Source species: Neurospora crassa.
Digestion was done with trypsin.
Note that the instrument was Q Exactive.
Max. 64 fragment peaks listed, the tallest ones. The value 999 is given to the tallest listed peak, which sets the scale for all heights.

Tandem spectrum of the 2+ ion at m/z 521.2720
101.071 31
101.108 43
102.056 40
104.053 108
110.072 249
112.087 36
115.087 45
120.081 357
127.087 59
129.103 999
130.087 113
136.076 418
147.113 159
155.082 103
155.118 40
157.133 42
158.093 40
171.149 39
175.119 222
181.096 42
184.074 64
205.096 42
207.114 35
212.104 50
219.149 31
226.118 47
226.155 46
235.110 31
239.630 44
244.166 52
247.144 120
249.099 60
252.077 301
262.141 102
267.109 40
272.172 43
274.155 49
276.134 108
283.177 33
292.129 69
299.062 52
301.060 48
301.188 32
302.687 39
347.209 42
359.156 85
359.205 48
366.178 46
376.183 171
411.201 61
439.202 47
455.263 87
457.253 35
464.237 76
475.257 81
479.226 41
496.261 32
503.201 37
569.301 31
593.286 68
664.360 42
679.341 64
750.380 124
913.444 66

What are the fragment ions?
147.113,y1 +K
262.141,y2 +D
376.183,y3 +N
475.257,y4 +V
679.341,y6 +GF
750.380,y7 +A
913.444,y8 +Y
129.103,y1-H2O
130.087,y1-NH3
359.156,y3-NH3
274.155,b2-H2O
101.108,a1
276.134,internal AGF
292.129,internal YAG
439.202,internal YAGF
120.081,immonium F
136.076,immonium Y

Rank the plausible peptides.
KYAGFVNDK (very high)

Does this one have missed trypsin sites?
1 in total, after K1.

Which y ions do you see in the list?
y1, y2, y3, y4, y6, y7 and y8.

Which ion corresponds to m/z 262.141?
m/z: 262.141 | Ion: y2 | Description: the last 2 residues (DK), charge 1+